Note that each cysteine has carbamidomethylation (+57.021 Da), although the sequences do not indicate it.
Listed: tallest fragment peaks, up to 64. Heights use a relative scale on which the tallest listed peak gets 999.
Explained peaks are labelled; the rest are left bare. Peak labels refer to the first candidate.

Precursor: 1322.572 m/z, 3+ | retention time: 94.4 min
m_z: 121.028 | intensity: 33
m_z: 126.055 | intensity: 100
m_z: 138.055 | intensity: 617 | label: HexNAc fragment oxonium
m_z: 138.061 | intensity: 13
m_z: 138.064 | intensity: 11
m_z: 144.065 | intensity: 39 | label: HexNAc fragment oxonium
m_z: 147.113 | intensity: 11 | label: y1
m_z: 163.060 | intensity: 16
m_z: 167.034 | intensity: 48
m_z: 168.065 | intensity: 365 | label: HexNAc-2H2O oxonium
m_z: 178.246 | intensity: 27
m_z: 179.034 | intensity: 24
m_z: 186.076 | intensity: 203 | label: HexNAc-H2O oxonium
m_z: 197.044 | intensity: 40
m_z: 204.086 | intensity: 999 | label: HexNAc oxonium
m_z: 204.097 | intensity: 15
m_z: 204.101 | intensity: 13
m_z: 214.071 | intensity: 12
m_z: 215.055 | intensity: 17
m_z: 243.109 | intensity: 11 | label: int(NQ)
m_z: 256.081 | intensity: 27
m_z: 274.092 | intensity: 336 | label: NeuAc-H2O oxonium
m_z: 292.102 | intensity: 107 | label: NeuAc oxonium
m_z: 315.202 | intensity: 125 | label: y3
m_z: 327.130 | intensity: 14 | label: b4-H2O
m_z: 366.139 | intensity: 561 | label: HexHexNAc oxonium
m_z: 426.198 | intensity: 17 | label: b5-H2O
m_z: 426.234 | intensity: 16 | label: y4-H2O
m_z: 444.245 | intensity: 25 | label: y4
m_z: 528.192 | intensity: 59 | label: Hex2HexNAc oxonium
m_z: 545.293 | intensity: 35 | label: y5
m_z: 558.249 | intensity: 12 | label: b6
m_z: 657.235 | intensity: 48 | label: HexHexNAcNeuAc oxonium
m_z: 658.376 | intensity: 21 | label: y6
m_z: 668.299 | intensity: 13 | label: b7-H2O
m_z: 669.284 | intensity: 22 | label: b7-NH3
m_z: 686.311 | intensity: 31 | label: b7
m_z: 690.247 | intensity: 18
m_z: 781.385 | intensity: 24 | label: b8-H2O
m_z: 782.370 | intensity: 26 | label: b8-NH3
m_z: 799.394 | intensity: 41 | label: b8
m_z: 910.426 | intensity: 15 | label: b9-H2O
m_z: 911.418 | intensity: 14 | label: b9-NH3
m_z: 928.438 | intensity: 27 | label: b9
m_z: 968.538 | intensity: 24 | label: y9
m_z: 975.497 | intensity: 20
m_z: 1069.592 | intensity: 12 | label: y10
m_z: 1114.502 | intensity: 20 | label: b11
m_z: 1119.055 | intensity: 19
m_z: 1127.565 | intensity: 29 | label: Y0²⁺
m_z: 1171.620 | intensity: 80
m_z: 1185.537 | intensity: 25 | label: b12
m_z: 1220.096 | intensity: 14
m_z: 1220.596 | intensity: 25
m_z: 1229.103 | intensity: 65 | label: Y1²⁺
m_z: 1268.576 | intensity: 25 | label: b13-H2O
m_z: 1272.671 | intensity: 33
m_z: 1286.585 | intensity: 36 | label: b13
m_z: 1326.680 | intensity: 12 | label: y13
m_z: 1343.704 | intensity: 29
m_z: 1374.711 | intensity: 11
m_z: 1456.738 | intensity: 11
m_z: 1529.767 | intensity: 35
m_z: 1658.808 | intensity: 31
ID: ADGTVNQIEGEATPVN[Glycan:HexNAc3Hex5NeuAc1]LTEPAK selected as M+1
Match probability: 0.90
Mods: an N-glycan of composition HexNAc3Hex5NeuAc1 on N16; Theoretical neutral mass: 3963.7101 Da; Intensity explained: 85%; Source protein: Apolipoprotein D (APOD, P05090); Position in protein: 83-104; Measured neutral mass: 3964.694 Da (M+1 peak)

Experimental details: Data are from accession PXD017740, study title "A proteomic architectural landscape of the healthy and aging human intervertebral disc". Sample: Homo sapiens. Pulverised disc tissue extracted with 4M GuHCl, ethanol precipitated, reduced/alkylated, trypsin/LysC digested, high-pH reversed-phase fractionated into 4 fractions; nanoLC C18 50 cm, Orbitrap Fusion Lumos, positive DDA, HCD, label-free MaxQuant LFQ. The sample: material: intervertebral disc; extract: 4M guanidine hydrochloride extract, tryptic peptides; fraction: high pH reversed-phase fraction 2. The proteins were cleaved with trypsin. How were the spectra acquired? On Orbitrap Fusion Lumos, using HCD.